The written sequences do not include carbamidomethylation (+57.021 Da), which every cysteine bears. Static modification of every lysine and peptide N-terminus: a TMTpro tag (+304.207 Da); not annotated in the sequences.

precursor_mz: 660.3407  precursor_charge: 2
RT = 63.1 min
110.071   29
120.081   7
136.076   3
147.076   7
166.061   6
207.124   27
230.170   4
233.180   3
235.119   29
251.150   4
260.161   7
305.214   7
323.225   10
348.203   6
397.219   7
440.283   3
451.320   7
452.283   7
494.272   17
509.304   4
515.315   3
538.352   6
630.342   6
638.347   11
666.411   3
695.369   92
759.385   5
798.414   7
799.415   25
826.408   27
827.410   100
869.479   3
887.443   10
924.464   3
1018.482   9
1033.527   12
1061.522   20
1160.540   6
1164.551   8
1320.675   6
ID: FGEGMPHLQ
Estimated confidence: near certain, 99%
Chemical formula: C53[13C]7H91N13[15N]2O16S
Monoisotopic mass: 1318.6664 Da
Error: +0.3 ppm
Source protein: Protein deacetylase HDAC6 (Hdac6, A0A8I6GM68)
Position in protein: 1175-1183
Organism: Rattus norvegicus
Precursor neutral mass: 1318.667 Da
Explained peaks:
imm(H): 110.071
imm(F): 120.081
y1: 147.076
y2: 260.161
tag ion: 305.214
int PHL: 348.203
y3: 397.219
b1: 452.283
y4: 494.272
b2: 509.304
b3: 638.347
b4: 695.369
a5: 798.414
b5: 826.408

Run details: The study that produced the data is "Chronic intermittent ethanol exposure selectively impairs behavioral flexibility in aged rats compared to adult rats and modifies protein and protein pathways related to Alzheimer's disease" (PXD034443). The material is from Rattus norvegicus. Recorded for this sample: material: hippocampus; time: aged (70 weeks old at start); tmt mix: ethanol gavage and water gavage rats; fraction: 1. The sample was digested using trypsin. Acquisition was done on Q Exactive HF.